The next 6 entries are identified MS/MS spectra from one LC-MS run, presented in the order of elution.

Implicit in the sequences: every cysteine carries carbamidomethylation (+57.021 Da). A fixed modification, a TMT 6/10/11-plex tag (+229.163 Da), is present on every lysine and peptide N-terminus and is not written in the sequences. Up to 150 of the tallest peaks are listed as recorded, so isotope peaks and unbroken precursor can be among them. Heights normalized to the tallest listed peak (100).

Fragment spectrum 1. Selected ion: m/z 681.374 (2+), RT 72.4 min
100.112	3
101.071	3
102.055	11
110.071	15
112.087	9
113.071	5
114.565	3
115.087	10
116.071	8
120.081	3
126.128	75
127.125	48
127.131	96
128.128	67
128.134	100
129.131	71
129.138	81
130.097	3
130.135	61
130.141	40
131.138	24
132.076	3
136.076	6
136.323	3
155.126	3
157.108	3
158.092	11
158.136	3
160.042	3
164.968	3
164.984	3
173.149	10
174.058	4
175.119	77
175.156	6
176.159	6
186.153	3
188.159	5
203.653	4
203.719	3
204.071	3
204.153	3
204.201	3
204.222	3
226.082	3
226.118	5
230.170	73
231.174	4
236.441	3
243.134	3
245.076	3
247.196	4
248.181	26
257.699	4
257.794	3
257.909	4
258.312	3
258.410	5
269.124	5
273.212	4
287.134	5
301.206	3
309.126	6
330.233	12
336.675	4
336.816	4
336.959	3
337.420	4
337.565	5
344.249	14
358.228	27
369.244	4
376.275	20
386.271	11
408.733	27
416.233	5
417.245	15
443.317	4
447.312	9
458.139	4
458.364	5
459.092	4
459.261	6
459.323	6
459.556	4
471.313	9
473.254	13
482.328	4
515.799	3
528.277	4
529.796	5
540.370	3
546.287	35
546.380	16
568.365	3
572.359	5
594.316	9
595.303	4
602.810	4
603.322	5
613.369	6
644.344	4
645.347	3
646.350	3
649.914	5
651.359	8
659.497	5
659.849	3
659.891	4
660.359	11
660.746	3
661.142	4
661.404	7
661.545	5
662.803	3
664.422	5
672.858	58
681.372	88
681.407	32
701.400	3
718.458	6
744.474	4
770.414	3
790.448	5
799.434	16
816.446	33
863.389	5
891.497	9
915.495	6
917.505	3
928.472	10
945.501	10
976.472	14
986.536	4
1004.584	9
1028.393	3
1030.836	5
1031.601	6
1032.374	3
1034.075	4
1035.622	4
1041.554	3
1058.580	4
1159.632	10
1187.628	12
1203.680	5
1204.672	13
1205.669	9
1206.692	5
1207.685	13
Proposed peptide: RLMADELER, probability 0.98
Mods: only the fixed ones
Bond coverage: 6 of 8
Annotation:
immonium E 102.06
immonium R-NH3 112.09
reporter ion 126.13
reporter ion 127.13
reporter ion 127.13
reporter ion 128.13
reporter ion 128.13
reporter ion 129.13
reporter ion 129.14
reporter ion 130.14
reporter ion 130.14
reporter ion 131.14
y1-H2O 157.11
y1-NH3 158.09
y1 175.12
whole tag 230.17
whole tag isotope 231.17
y2-NH3 287.13
b1 386.27
b5 2+ 408.73
y3 417.25
b6 2+ 473.25
b2-NH3 482.33
y4-H2O 528.28
b7 2+ 529.80
y4 546.29
b8 2+ 594.32
b3-NH3 613.37
precursor-NH3 2+ 672.86
precursor 2+ 681.37
b5-NH3 799.43
y7 863.39
a6 917.51
b6-NH3 928.47
b6 945.50
y8 976.47
b7-NH3 1041.55
b7 1058.58
a8 1159.63
b8 1187.63

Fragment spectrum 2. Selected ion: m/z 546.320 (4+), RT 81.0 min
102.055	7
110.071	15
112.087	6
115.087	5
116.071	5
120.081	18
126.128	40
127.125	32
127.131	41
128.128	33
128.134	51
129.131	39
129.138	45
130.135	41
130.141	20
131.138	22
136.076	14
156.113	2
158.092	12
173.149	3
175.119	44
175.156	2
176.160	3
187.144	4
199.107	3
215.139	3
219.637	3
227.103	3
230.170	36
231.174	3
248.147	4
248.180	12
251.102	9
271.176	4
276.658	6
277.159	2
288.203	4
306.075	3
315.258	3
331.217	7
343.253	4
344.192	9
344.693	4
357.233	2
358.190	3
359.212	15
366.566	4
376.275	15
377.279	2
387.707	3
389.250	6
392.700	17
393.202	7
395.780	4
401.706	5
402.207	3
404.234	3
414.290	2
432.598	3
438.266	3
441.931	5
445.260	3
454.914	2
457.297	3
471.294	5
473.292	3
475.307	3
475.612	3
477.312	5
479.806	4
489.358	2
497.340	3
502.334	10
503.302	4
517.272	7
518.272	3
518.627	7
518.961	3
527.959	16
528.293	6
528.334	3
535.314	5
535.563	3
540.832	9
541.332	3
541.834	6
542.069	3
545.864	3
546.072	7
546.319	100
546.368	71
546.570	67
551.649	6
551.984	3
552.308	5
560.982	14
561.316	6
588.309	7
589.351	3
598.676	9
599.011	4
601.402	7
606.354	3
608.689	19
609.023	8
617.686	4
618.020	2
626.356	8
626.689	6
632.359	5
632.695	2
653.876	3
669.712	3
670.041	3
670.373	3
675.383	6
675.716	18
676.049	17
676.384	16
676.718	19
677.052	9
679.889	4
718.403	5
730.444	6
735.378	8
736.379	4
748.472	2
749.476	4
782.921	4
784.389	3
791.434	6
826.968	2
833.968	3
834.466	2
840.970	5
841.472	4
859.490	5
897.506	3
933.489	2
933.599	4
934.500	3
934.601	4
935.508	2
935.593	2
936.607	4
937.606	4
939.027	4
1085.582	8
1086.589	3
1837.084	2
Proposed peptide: EPQKRPEEEVLTLR, probability 0.99
Mods: only the fixed ones
Bond coverage: 10 of 13
Annotation:
immonium E 102.06
immonium R-NH3 112.09
reporter ion 126.13
reporter ion 127.13
reporter ion 127.13
reporter ion 128.13
reporter ion 128.13
reporter ion 129.13
reporter ion 129.14
reporter ion 130.14
reporter ion 130.14
reporter ion 131.14
y1-NH3 158.09
y1 175.12
whole tag 230.17
whole tag isotope 231.17
y2-NH3 271.18
y2 288.20
a1 331.22
b1 359.21
b5 3+ 366.57
y3 389.25
b7 3+ 441.93
b4 2+ 471.29
y4 502.33
b9 3+ 527.96
b9 3+ isotope 528.29
b5-NH3 2+ 540.83
b5-NH3 2+ isotope 541.33
precursor 4+ 546.32
precursor 4+ isotope 546.57
b10 3+ 560.98
b10 3+ isotope 561.32
b11 3+ 598.68
b11 3+ isotope 599.01
y5 601.40
y13 3+ 608.69
y13 3+ isotope 609.02
b12 3+ 632.36
b12 3+ isotope 632.70
b7-NH3 2+ 653.88
b8-NH3 2+ 718.40
y6 730.44
b9-NH3 2+ 782.92
b9 2+ 791.43
b10 2+ 840.97
b10 2+ isotope 841.47
y7 859.49
b11 2+ 897.51
b12-H2O 2+ 939.03
y9 1085.58
y9 isotope 1086.59

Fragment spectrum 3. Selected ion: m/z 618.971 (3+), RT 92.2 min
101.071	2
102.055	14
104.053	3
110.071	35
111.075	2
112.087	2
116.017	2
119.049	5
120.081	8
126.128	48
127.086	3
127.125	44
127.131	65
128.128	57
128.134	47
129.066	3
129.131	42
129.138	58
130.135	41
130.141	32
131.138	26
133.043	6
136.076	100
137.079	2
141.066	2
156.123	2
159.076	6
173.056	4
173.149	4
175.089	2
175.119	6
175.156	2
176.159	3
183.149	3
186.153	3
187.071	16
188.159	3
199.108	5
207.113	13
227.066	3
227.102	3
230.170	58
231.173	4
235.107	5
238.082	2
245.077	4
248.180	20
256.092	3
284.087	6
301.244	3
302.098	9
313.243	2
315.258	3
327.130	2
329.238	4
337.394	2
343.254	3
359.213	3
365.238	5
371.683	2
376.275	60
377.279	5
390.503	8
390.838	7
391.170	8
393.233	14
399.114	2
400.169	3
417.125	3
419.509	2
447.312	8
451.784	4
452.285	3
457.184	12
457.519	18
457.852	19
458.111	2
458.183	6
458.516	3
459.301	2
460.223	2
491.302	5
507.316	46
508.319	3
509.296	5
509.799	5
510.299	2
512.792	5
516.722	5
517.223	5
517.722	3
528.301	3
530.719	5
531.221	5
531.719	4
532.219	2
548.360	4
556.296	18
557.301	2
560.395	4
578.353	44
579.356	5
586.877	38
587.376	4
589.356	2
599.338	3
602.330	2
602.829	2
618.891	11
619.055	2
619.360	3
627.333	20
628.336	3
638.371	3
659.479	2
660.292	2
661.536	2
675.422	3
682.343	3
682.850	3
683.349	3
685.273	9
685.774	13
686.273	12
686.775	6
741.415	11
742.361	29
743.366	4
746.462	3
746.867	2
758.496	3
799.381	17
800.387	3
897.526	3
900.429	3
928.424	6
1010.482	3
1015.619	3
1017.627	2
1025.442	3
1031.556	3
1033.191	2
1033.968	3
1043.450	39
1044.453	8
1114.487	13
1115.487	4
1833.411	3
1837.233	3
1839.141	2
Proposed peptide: YYADGEDAYAMK, probability 0.99
Mods: only the fixed ones
Bond coverage: 11 of 11
Annotation:
immonium E 102.06
immonium M 104.05
reporter ion 126.13
reporter ion 127.13
reporter ion 127.13
reporter ion 128.13
reporter ion 128.13
reporter ion 129.13
reporter ion 129.14
reporter ion 130.14
reporter ion 130.14
reporter ion 131.14
immonium Y 136.08
immonium Y isotope 137.08
internal AD-CO 159.08
internal DG 173.06
internal AD 187.07
internal YA-CO 207.11
internal ED-H2O 227.07
whole tag 230.17
whole tag isotope 231.17
internal YA 235.11
internal ED 245.08
internal DGE-H2O 284.09
internal DGE 302.10
a1 365.24
y1 376.28
y1 isotope 377.28
b1 393.23
internal DGED 417.13
y2 507.32
y2 isotope 508.32
a2 528.30
b2 556.30
b2 isotope 557.30
y3 578.35
y3 isotope 579.36
a3 599.34
b3 627.33
b3 isotope 628.34
y4 741.42
b4 742.36
b4 isotope 743.37
b5 799.38
b5 isotope 800.39
a6 900.43
b6 928.42
b7-H2O 1025.44
b7 1043.45
b7 isotope 1044.45
b8 1114.49
b8 isotope 1115.49

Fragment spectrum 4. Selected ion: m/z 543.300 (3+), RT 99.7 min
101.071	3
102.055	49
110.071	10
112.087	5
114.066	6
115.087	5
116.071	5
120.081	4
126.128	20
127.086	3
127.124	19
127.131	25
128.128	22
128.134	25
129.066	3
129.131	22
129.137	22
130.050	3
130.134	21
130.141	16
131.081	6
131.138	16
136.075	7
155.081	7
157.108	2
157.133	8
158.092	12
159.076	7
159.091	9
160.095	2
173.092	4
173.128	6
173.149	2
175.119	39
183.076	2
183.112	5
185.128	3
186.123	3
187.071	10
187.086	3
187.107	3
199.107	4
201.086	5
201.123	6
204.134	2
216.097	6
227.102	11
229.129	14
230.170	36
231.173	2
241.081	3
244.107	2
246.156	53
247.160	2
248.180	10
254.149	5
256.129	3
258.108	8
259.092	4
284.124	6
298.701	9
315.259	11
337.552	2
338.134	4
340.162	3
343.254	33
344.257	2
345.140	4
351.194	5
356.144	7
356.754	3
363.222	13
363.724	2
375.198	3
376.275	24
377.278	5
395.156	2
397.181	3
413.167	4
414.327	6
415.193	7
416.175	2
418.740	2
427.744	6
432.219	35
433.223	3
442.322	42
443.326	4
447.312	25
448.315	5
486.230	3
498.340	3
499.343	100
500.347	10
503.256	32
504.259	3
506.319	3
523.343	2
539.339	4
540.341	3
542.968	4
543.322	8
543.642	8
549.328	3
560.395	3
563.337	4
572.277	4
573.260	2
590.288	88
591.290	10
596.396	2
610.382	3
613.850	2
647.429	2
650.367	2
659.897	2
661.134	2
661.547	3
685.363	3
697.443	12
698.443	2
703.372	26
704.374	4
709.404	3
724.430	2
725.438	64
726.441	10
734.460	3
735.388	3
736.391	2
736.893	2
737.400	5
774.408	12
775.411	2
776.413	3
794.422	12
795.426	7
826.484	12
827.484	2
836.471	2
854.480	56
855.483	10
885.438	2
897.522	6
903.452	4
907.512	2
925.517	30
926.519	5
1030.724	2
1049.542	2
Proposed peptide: LVGPEEALSAGEAR, probability 0.99
Mods: only the fixed ones
Bond coverage: 13 of 13
Annotation:
internal AG-CO 101.07
immonium E 102.06
immonium R-NH3 112.09
reporter ion 126.13
internal GP-CO 127.09
reporter ion 127.12
reporter ion 127.13
reporter ion 128.13
reporter ion 128.13
internal AG 129.07
reporter ion 129.13
reporter ion 129.14
reporter ion 130.13
reporter ion 130.14
internal SA-CO 131.08
reporter ion 131.14
internal GP 155.08
y1-H2O 157.11
internal AL-CO 157.13
y1-NH3 158.09
internal SA 159.08
internal EA-CO 173.09
internal LS-CO 173.13
y1 175.12
internal EA-H2O 183.08
internal LS-H2O 183.11
internal AL 185.13
internal GE 187.07
internal PE-CO 199.11
internal EA 201.09
internal LS 201.12
internal SAG 216.10
internal PE 227.10
y2-NH3 229.13
whole tag 230.17
whole tag isotope 231.17
internal EE-H2O 241.08
y2 246.16
y2 isotope 247.16
internal VGP 254.15
internal AGE 258.11
internal EE 259.09
internal GPE 284.12
a1 315.26
internal PEE-H2O 338.13
b1 343.25
b1 isotope 344.26
internal SAGE 345.14
internal PEE 356.14
y3 375.20
internal GPEE 413.17
a2 414.33
y4-NH3 415.19
y4 432.22
y4 isotope 433.22
b2 442.32
b2 isotope 443.33
y5-NH3 486.23
b3 499.34
b3 isotope 500.35
y5 503.26
y5 isotope 504.26
y6-H2O 572.28
y6-NH3 573.26
y6 590.29
y6 isotope 591.29
b4 596.40
y7-H2O 685.36
a5 697.44
a5 isotope 698.44
y7 703.37
y7 isotope 704.37
b5 725.44
b5 isotope 726.44
y8 774.41
y8 isotope 775.41
a6 826.48
a6 isotope 827.48
b6-H2O 836.47
b6 854.48
b6 isotope 855.48
y9-H2O 885.44
a7 897.52
y9 903.45
b7-H2O 907.51
b7 925.52
b7 isotope 926.52

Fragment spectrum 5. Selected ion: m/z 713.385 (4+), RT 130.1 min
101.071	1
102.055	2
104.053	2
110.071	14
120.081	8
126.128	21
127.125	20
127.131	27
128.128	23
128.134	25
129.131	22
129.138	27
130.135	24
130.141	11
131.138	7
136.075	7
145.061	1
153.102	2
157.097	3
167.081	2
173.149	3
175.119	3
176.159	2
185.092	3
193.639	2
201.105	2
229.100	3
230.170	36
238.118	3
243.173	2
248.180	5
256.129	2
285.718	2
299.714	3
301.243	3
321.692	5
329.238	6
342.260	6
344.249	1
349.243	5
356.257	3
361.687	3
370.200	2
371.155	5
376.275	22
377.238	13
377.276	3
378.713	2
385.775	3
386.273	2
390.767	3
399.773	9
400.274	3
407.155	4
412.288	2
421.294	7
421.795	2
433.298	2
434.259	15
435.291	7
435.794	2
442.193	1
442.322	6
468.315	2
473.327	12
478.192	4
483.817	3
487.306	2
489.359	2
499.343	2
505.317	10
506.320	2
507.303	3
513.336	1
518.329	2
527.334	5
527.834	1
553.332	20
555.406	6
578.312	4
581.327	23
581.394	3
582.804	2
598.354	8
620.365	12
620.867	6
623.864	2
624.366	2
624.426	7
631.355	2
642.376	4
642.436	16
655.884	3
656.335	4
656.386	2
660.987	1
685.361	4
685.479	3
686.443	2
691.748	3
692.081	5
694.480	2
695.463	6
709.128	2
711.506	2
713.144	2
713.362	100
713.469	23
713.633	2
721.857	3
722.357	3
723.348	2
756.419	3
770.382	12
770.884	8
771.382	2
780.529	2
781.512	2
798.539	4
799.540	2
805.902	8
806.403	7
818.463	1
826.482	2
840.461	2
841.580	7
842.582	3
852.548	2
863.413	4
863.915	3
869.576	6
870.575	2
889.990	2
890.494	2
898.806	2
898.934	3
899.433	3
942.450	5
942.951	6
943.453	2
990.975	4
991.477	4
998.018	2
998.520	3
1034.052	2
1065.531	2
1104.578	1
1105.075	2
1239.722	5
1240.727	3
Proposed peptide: RVIISAPSADAPM(+15.99)FVM(+15.99)GVNQEK, probability 0.99
Mods: oxidation on M13 and oxidation on M16
Bond coverage: 12 of 21
Annotation:
immonium Q 101.07
immonium E 102.06
immonium M 104.05
immonium F 120.08
reporter ion 126.13
reporter ion 127.13
reporter ion 127.13
reporter ion 128.13
reporter ion 128.13
reporter ion 129.13
reporter ion 129.14
reporter ion 130.14
reporter ion 130.14
reporter ion 131.14
b1 2+ 193.64
whole tag 230.17
internal SAP-H2O 238.12
b2 2+ 243.17
internal SAP 256.13
b3 2+ 299.71
b4 2+ 356.26
internal PSAD 371.16
y1 376.28
y1 isotope 377.28
b5-H2O 2+ 390.77
b5 2+ 399.77
b5 2+ isotope 400.27
b6 2+ 435.29
b6 2+ isotope 435.79
internal PSADA 442.19
b2-NH3 468.32
b7 2+ 483.82
y2-H2O 487.31
y2 505.32
y2 isotope 506.32
b8-H2O 2+ 518.33
b8 2+ 527.33
b8 2+ isotope 527.83
b3-NH3 581.39
b10 2+ 620.37
b10 2+ isotope 620.87
b11 2+ 655.88
b11 2+ isotope 656.39
b4-NH3 694.48
precursor-NH3 4+ 709.13
b4 711.51
b5-H2O 780.53
b5-NH3 781.51
b5 798.54
b5 isotope 799.54
a6 841.58
a6 isotope 842.58
b6-NH3 852.55
b6 869.58
b6 isotope 870.58
b10 1239.72
b10 isotope 1240.73

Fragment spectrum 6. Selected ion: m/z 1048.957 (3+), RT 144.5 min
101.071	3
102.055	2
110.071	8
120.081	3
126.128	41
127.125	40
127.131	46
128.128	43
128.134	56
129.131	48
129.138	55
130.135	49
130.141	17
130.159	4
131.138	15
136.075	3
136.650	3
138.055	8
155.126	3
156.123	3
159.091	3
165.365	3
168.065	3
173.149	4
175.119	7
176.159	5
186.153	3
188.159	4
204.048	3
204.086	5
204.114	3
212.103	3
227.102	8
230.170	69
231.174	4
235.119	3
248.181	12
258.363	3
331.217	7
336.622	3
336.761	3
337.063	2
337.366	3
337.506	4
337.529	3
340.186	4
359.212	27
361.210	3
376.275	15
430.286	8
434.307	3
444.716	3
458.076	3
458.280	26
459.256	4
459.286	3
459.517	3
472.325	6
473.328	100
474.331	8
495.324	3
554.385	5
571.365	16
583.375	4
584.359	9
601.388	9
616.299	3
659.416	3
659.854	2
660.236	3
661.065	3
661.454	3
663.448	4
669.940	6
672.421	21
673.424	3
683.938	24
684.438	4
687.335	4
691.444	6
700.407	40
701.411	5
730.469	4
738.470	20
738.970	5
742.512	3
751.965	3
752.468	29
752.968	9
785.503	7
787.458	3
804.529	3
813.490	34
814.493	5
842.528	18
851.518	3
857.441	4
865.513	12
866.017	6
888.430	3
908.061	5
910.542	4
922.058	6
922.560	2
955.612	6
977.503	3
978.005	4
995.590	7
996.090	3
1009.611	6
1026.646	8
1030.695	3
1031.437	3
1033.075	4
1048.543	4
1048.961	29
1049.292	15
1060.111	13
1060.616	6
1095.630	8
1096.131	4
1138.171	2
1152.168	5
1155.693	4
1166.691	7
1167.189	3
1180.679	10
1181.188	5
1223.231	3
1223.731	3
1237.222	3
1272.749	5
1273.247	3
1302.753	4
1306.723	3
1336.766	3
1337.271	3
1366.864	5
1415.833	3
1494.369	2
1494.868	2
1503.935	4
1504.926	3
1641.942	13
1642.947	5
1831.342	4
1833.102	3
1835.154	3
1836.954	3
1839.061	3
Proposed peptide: EVIELPVKHPELFEALGIAQPK, probability 0.99
Mods: only the fixed ones
Bond coverage: 20 of 21
Annotation:
immonium Q 101.07
immonium E 102.06
immonium H 110.07
immonium F 120.08
reporter ion 126.13
reporter ion 127.13
reporter ion 127.13
reporter ion 128.13
reporter ion 128.13
reporter ion 129.13
reporter ion 129.14
reporter ion 130.14
reporter ion 130.14
reporter ion 131.14
internal PE 227.10
whole tag 230.17
whole tag isotope 231.17
internal HP 235.12
a1 331.22
internal ELP 340.19
b1 359.21
y1 376.28
a2 430.29
b2 458.28
b2 isotope 459.29
y2 473.33
y2 isotope 474.33
internal KH 495.32
internal PVK 554.39
b3 571.37
y3-H2O 583.38
y3-NH3 584.36
y3 601.39
internal PELFE 616.30
y4 672.42
y4 isotope 673.42
b8 2+ 683.94
b8 2+ isotope 684.44
internal PELFEA 687.34
internal PVKH 691.44
b4 700.41
b4 isotope 701.41
b9 2+ 752.47
b9 2+ isotope 752.97
y5 785.50
b5 813.49
b5 isotope 814.49
y6 842.53
b11 2+ 865.51
b11 2+ isotope 866.02
b6 910.54
b12 2+ 922.06
b12 2+ isotope 922.56
y7 955.61
b13 2+ 995.59
b13 2+ isotope 996.09
b7 1009.61
y8 1026.65
precursor 3+ 1048.96
precursor 3+ isotope 1049.29
b14 2+ 1060.11
b14 2+ isotope 1060.62
b15 2+ 1095.63
b15 2+ isotope 1096.13
b16 2+ 1152.17
y9 1155.69
y17 2+ 1166.69
y17 2+ isotope 1167.19
b17 2+ 1180.68
b17 2+ isotope 1181.19
y18 2+ 1223.23
y18 2+ isotope 1223.73
b18 2+ 1237.22
b19 2+ 1272.75
b19 2+ isotope 1273.25
y10 1302.75
b20 2+ 1336.77
b20 2+ isotope 1337.27
b8 1366.86
y11 1415.83
b9 1503.94
b9 isotope 1504.93
y13 1641.94
y13 isotope 1642.95

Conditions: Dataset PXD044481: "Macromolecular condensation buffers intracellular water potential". Organism(s): Mus musculus. Conditions of this sample: material: primary lung fibroblasts; tmt channels: control, hypoosmotic, hyperosmotic, low temperature, high temperature (duplicates) mixed in one run. The proteins were cleaved with trypsin. Spectra from Q Exactive, fragmentation method HCD.